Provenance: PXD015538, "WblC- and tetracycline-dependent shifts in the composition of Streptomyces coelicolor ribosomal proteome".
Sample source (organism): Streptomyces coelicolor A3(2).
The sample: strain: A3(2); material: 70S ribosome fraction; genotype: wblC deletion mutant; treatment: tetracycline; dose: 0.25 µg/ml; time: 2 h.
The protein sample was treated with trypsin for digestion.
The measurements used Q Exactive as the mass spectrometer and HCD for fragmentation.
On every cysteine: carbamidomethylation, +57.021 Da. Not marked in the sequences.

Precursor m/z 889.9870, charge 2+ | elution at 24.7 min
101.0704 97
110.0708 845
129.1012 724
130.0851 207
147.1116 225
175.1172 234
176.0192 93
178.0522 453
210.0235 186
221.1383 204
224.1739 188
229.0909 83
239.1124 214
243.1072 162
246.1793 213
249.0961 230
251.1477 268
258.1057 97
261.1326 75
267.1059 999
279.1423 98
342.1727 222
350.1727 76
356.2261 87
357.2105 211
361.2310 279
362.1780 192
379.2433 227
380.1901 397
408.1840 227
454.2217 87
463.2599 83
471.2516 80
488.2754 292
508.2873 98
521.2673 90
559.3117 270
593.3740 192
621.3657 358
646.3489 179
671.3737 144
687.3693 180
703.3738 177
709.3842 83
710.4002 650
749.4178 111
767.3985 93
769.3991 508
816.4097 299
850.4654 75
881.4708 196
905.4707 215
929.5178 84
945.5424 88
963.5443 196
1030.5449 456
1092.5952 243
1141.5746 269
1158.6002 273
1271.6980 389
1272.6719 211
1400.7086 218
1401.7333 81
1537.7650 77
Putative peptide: KIHEIQTIEQANQVK
ID confidence: 99%
Modifications: none; Chemical formula: C77H131N23O25; Theoretical neutral mass: 1777.9686 Da; Mass error: -5.2 ppm; Bonds covered: 13 of 14; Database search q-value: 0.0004; From protein: Large ribosomal subunit protein bL9 (rplI, Q9X8U5); Position in protein: 55-69; Measured neutral mass: 1777.959 Da
Ions assigned: 101.0704 (Imm-Q) | 110.0708 (Imm-H) | 129.1012 (y1-H2O) | 130.0851 (y1-NH3) | 147.1116 (y1) | 224.1739 (b2-H2O) | 239.1124 (HE-CO internal) | 243.1072 (NQ internal) | 246.1793 (y2) | 249.0961 (HE-H2O internal) | 251.1477 (IH internal) | 258.1057 (EQ internal) | 267.1059 (HE internal) | 342.1727 (NQV internal) | 356.2261 (y3-H2O) | 357.2105 (y3-NH3) | 361.2310 (b3-H2O) | 362.1780 (IHE-H2O internal) | 379.2433 (b3) | 380.1901 (IHE internal) | 471.2516 (y4-NH3) | 488.2754 (y4) | 508.2873 (b4) | 559.3117 (y5) | 593.3740 (a5) | 621.3657 (b5) | 646.3489 (b11++) | 687.3693 (y6) | 703.3738 (b12++) | 749.4178 (b6) | 767.3985 (b13++) | 769.3991 (y13++) | 816.4097 (y7) | 850.4654 (b7) | 881.4708 (parent-NH3++) | 929.5178 (y8) | 945.5424 (b8-H2O) | 963.5443 (b8) | 1030.5449 (y9) | 1092.5952 (b9) | 1141.5746 (y10-NH3) | 1158.6002 (y10) | 1271.6980 (y11) | 1400.7086 (y12) | 1537.7650 (y13)